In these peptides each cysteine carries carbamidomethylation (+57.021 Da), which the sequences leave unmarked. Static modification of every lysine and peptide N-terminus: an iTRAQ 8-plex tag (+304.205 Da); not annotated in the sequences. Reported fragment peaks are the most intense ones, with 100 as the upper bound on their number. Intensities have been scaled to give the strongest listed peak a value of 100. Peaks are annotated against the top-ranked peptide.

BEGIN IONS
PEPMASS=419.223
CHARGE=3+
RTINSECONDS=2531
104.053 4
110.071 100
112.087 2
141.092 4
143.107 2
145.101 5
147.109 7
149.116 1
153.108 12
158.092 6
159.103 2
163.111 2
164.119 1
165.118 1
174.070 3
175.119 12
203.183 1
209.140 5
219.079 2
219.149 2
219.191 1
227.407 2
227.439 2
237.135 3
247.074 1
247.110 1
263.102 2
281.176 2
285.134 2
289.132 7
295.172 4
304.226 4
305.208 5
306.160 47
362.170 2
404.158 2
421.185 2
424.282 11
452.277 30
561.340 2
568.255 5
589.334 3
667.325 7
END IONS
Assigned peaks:
mz,ion
104.05,imm. M
110.07,imm. H
112.09,imm. R-17
158.09,y1-17
175.12,y1
209.14,HV-28 internal
219.08,DM-28 internal
237.14,HV internal
247.07,DM internal
263.10,FD internal
289.13,y2-17
295.17,b2^2
306.16,y2
362.17,VFD internal
404.16,y3-17
421.19,y3
424.28,a1
452.28,b1
561.34,a2
568.26,y4
589.33,b2
667.33,y5
Potential peptides:
1. FHVFDMR: almost certain
Formula: C51[13C]7H86N15[15N]O13S
Share of listed intensity explained: 80%
Cleavages seen: 6 of 6
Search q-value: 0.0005
Precursor neutral mass: 1254.647 Da

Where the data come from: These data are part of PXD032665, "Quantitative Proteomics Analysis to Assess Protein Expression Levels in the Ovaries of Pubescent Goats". This one is from Capra hircus. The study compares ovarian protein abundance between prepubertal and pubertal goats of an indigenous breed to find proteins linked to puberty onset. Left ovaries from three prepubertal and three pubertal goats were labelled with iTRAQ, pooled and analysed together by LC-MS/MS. The sample: strain: Anhui white goat; material: ovary; itraq mix: prepubertal and pubertal ovaries. The protease here was trypsin. The instrument in this experiment was Q Exactive HF.